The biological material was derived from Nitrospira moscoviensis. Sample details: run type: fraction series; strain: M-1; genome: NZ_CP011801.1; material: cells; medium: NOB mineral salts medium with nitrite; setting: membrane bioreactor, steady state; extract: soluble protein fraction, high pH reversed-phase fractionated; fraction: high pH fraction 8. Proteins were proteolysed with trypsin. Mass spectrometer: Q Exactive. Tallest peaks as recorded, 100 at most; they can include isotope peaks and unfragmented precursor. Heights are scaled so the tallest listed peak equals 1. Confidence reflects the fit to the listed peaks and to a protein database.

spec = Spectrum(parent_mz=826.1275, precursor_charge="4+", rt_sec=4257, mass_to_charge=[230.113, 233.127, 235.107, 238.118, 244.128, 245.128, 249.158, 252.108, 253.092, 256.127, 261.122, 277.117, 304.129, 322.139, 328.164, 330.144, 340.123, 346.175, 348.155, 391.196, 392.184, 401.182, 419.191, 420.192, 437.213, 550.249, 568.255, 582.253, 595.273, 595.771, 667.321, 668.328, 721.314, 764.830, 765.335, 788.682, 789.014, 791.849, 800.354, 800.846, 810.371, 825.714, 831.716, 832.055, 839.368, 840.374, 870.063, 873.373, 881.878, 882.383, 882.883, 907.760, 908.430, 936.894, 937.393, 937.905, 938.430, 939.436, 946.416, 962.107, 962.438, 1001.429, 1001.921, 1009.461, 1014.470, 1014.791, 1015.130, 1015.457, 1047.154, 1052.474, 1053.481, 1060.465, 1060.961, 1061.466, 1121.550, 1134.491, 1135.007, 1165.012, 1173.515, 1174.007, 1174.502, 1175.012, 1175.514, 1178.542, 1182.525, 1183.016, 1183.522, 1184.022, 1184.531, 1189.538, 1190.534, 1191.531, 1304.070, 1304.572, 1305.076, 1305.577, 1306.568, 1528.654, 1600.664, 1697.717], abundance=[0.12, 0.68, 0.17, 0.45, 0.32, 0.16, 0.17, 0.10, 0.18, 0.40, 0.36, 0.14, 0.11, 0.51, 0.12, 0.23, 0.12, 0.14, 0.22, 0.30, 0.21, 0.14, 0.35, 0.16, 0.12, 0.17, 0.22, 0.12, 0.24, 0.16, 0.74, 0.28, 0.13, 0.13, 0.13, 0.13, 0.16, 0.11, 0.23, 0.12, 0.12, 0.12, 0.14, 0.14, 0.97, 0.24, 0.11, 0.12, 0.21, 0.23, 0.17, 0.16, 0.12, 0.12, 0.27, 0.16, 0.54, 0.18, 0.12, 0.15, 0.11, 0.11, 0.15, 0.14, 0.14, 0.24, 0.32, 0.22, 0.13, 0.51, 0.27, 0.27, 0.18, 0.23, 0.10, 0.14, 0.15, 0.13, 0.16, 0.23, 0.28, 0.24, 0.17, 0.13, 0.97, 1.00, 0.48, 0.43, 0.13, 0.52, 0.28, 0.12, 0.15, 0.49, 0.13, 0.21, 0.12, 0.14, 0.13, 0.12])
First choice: YPSAYLDKPFTQQYASHDHNVGDVMFDR (confidence 99%)
Elemental formula: C148H209N39O46S
Calculated mass: 3300.4935 Da
Precursor mass error: -3.8 ppm
Explained intensity: 80%
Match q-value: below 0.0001
From protein: Glycosyltransferase 2-like domain-containing protein (NITMOv2_3506, A0A0K2GG16)
Residues: 200-227
Taxon: Nitrospira moscoviensis
Precursor neutral mass: 3300.481 Da
Order taken from the database: Y1-P2, K8-F10, T11-Q13, G22-D23, F26-R28
Interpreted peaks:
* 230.113 = int. TQ
* 233.127 = a2
* 235.107 = int. AY
* 238.118 = int. PSA-H2O
* 244.128 = int. DK
* 245.128 = int. PF
* 252.108 = int. HN
* 253.092 = int. HD
* 256.127 = int. PSA
* 261.122 = b2
* 304.129 = int. SAY-H2O
* 322.139 = int. SAY
* 328.164 = int. PFT-H2O
* 330.144 = b3-H2O
* 340.123 = int. SHD
* 346.175 = int. PFT
* 348.155 = b3
* 391.196 = a4
* 401.182 = b4-H2O
* 419.191 = b4
* 420.192 = b4 M+1
* 437.213 = y3
* 550.249 = y4-H2O
* 568.255 = y4
* 582.253 = b5
* 595.273 = y10²⁺
* 595.771 = y10²⁺ M+1
* 667.321 = y5
* 668.328 = y5 M+1
* 721.314 = y12²⁺
* 764.830 = y13²⁺
* 765.335 = y13²⁺ M+1
* 788.682 = b20³⁺
* 789.014 = b20³⁺ M+1
* 791.849 = y14-NH3²⁺
* 800.354 = y14²⁺
* 810.371 = b7
* 839.368 = y7
* 840.374 = y7 M+1
* 873.373 = y15-NH3²⁺
* 881.878 = y15²⁺
* 882.383 = y15²⁺ M+1
* 882.883 = y15²⁺ M+2
* 936.894 = y16-H2O²⁺
* 937.393 = y16-NH3²⁺
* 938.430 = y8
* 939.436 = y8 M+1
* 1001.429 = y17-NH3²⁺
* 1014.470 = y26³⁺
* 1052.474 = y9
* 1053.481 = y9 M+1
* 1060.465 = y18²⁺
* 1060.961 = y18²⁺ M+1
* 1061.466 = y18²⁺ M+2
* 1173.515 = b20-H2O²⁺
* 1174.007 = b20-H2O²⁺ M+1
* 1174.502 = b20-H2O²⁺ M+2
* 1175.012 = b20-H2O²⁺ M+3
* 1182.525 = b20²⁺
* 1183.016 = b20²⁺ M+1
* 1183.522 = b20²⁺ M+2
* 1184.022 = b20²⁺ M+3
* 1189.538 = y10
* 1190.534 = y10 M+1
* 1191.531 = y10 M+2
* 1304.070 = y22²⁺
* 1304.572 = y11
* 1305.577 = y11 M+1
* 1528.654 = y13